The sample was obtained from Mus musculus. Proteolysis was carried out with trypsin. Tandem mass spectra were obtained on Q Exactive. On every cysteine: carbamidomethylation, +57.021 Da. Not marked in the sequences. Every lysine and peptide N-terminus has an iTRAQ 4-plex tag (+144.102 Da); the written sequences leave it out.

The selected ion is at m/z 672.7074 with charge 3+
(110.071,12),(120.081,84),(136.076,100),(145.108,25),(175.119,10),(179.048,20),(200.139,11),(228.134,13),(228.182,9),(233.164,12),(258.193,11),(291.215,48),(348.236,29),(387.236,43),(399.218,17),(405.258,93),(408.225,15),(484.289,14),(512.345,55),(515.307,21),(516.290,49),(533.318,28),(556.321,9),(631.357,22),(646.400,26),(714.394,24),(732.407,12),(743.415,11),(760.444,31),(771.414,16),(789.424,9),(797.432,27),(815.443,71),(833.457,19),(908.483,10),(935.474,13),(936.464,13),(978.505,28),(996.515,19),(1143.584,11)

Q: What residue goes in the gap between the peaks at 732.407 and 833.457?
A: With a residue mass of 101.048, threonine (T) matches the gap of 101.050.

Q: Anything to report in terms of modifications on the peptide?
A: Negative.

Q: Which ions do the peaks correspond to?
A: y1 291.215, y2 348.236, y3 405.258, y4 533.318, y5 646.400, y6 760.444, y13++ 815.443, b1 258.193, b2 387.236, b3 484.289, b4 631.357, b5 732.407, b6 833.457, b7 996.515, b8 1143.584, y4-H2O 515.307, y4-NH3 516.290, y6-NH3 743.415, b5-H2O 714.394, b7-H2O 978.505, int. LN-CO 200.139, int. LN 228.134, Imm-F 120.081, Imm-Y 136.076, intact tag 145.108

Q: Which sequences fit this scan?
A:
* IEPFTTYFLNLQGGK (confident)

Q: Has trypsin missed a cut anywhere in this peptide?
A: Zero missed sites.

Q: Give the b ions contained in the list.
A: b1, b2, b3, b4, b5, b6, b7 and b8.

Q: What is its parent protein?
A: Lipopolysaccharide-responsive and beige-like anchor protein (Lrba, Q9ESE1), residues 2311 to 2325.